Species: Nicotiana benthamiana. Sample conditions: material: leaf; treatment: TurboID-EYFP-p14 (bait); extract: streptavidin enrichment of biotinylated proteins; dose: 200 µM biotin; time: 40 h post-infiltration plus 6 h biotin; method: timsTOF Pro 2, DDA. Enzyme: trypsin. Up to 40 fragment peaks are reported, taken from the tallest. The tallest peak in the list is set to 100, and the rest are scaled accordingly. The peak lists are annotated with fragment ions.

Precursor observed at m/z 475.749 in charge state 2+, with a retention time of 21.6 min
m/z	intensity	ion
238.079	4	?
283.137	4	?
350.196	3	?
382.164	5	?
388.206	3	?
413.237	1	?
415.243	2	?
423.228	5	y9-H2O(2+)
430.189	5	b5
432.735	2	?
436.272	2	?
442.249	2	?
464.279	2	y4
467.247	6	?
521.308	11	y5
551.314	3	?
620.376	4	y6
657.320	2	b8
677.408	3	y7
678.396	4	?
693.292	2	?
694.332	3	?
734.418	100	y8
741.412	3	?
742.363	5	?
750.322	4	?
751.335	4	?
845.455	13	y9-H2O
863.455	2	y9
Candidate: SEGGVGGLFK
How sure: 0.99
Other contenders: none
Modified residues: none | Molecular formula: C42H67N11O14 | Matched intensity: 70% | Backbone bonds with an ion: 7 of 9 | Observed mass: 949.483 Da | Residues whose order the peaks leave open: G7-L8, F9-K10